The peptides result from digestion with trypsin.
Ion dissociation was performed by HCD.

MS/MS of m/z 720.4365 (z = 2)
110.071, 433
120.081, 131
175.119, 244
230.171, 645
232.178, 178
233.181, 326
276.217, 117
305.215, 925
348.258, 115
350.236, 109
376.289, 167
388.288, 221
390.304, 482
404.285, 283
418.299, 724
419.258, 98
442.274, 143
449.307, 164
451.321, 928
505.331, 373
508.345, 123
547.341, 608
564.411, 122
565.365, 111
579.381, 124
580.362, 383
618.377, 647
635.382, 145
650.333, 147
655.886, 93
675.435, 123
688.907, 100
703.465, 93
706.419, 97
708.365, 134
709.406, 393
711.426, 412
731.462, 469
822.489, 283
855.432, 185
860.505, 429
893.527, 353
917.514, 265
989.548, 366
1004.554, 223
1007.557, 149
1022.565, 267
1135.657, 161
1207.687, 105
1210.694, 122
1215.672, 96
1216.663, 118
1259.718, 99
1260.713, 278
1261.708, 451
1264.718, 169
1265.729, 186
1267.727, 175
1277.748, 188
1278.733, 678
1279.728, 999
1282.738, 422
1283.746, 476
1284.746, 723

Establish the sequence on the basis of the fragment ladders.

Precursor m/z = 720.4365, charge = 2+, neutral mass = 1438.858 Da.

The y series goes from the C-terminus, and its starting value is water plus a proton (19.018):
y1 451.321: +432.303 = K(+304.21)
y2 580.362: +129.041 = E
y3 709.406: +129.044 = E
y4 822.489: +113.083 = L/I
y5 893.527: +71.038 = A
y6 1022.565: +129.038 = E
Going from the last y ion to the whole peptide (MH+): 417.30 = L/I with the terminal +304.21

Series: b; read from: N-terminus; start: a proton (1.007):
b1 418.299: +417.292 = L/I with the terminal +304.21
b2 547.341: +129.042 = E
b3 618.377: +71.036 = A
b4 731.462: +113.085 = L/I
b5 860.505: +129.043 = E
b6 989.548: +129.043 = E
Remaining mass between the last b ion and MH+ - H2O: 432.31 = K(+304.21)

With a calculated mass of 1438.853 Da, [TMTpro]-LEALEEK[TMTpro] is the matched peptide. The masses do not tell L from I, so that choice is not read from the ladders.

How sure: 0.90
Other possibilities: [TMTpro]-LEAIEEK[TMTpro] (confidence 0.05)
What each peak is (first sequence): {"451.32": "y1", "580.36": "y2", "709.41": "y3", "822.49": "y4", "893.53": "y5", "1022.57": "y6", "418.30": "b1", "547.34": "b2", "618.38": "b3", "731.46": "b4", "860.51": "b5", "989.55": "b6", "1004.55": "y6-18", "390.30": "a1", "703.47": "a4", "711.43": "p-18(2+)", "305.22": "intact tag"}